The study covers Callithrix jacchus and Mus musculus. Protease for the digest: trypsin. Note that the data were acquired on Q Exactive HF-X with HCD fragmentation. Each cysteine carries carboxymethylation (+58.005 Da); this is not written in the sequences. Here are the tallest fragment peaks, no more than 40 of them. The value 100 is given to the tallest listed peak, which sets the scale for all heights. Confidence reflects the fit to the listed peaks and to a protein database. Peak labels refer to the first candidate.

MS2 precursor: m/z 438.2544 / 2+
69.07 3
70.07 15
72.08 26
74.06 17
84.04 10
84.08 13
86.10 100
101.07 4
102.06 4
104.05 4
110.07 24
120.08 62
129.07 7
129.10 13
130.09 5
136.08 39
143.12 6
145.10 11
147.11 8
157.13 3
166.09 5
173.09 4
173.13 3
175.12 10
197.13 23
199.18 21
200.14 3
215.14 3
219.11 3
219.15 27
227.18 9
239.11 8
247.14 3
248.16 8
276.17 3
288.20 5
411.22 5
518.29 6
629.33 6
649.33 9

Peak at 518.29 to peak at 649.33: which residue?
Between the peaks lies a gap of 131.04, matching methionine (M), for which the residue mass is 131.04.

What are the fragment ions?
86.10 -> L/I immonium, 199.18 -> a(2), 74.06 -> T immonium, 175.12 -> y(1), 84.04 -> E-H2O immonium, 649.33 -> y(5), 227.18 -> b(2), 518.29 -> y(4), 288.20 -> y(2), 102.06 -> E immonium, 104.05 -> M immonium

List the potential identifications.
ILMTELR, 0.95

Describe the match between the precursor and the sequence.
From the calculated m/z, 438.2546, an error of -0.4 ppm follows.

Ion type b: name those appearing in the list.
b2.